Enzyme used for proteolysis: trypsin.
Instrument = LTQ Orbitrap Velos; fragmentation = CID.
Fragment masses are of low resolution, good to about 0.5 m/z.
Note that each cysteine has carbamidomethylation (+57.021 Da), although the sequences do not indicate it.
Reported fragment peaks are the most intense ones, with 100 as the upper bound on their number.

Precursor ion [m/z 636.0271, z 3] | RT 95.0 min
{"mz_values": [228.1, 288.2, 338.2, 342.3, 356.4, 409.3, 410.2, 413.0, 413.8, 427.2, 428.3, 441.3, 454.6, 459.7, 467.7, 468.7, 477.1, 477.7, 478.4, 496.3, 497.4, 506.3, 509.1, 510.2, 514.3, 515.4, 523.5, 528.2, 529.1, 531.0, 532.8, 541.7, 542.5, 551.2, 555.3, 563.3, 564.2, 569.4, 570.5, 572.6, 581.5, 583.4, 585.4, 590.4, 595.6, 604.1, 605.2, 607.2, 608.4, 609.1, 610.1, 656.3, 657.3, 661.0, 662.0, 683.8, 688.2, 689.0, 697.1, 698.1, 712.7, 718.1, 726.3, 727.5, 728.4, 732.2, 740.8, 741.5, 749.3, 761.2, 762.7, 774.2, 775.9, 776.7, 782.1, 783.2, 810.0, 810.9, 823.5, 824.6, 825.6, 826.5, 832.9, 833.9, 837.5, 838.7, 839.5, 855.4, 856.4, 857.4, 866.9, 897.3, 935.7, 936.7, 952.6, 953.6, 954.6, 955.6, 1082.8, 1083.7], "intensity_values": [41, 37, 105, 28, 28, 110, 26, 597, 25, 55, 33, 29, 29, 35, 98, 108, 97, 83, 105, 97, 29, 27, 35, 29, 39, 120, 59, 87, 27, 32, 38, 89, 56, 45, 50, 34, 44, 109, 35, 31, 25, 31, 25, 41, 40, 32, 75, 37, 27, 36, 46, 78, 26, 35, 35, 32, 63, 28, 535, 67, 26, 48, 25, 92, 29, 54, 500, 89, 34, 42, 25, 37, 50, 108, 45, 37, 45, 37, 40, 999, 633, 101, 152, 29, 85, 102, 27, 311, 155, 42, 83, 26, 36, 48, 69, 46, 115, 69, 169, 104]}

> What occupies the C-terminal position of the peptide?
Arginine, symbol R.

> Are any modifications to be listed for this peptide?
None.

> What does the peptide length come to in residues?
The peptide has 17 residues.

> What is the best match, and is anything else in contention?
EILASPDEVQPVINILR
ID confidence: 99%

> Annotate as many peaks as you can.
y2 288.2; b3-H2O 338.2; b3 356.4; b4-H2O 409.3; b4-H2O isotope 410.2; y7++ 413.0; b4 427.2; y8++ 477.1; b9++ 477.7; b5-H2O 496.3; b5 514.3; y4 515.4; b10++ 541.7; y12++ 697.1; y6 727.5; y6 isotope 728.4; y13++ 740.8; y7 824.6; y7 isotope 825.6; y15++ 832.9; b8-H2O 837.5; b8 855.4; b8 isotope 856.4; b16++ 866.9; y8 952.6; y8 isotope 953.6; b9 954.6; b9 isotope 955.6; b10 1082.8; b10 isotope 1083.7